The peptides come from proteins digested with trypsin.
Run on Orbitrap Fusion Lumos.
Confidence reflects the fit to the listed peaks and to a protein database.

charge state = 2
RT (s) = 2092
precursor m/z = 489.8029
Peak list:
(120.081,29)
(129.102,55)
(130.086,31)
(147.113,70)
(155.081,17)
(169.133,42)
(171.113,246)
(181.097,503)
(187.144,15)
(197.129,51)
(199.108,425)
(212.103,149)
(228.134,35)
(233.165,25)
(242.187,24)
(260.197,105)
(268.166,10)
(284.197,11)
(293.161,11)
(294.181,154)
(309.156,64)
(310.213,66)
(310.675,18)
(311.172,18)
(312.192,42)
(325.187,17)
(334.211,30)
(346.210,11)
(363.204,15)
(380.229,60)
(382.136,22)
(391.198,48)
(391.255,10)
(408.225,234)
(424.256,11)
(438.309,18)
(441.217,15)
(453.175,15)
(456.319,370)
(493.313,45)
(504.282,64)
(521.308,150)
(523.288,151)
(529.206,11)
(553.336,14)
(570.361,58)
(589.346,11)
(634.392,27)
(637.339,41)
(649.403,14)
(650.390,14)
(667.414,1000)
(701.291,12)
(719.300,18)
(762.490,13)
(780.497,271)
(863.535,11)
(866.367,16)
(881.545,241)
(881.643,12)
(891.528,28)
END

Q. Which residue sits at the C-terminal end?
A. Lysine, K.

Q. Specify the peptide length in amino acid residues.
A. The peptide has 9 residues.

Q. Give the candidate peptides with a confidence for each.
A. PTIPNPVLK [99%]

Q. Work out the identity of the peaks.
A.
ion	m/z
y1-18	129.10
y1-17	130.09
y1	147.11
int(PV-28)	169.13
a2	171.11
b2-18	181.10
int(PV)	197.13
b2	199.11
int(PN)	212.10
y2-18	242.19
y2	260.20
a3	284.20
b3-18	294.18
int(PNP)	309.16
int(PVL)	310.21
int(NPV)	311.17
b3	312.19
int(IPN)	325.19
y6^2	334.21
int(PNPV)	408.23
int(NPVL)	424.26
y4-18	438.31
y4	456.32
int(PNPVL)	521.31
b5	523.29
y5-17	553.34
y5	570.36
y6-17	650.39
y6	667.41
y7	780.50
y8-18	863.54
y8	881.55

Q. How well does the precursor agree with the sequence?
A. That is an error of +0.3 ppm, since the calculated m/z is 489.8028.

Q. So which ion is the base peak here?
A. Ion: y6. m/z: 667.414. Corresponds to the last 6 residues (PNPVLK), charge 1+.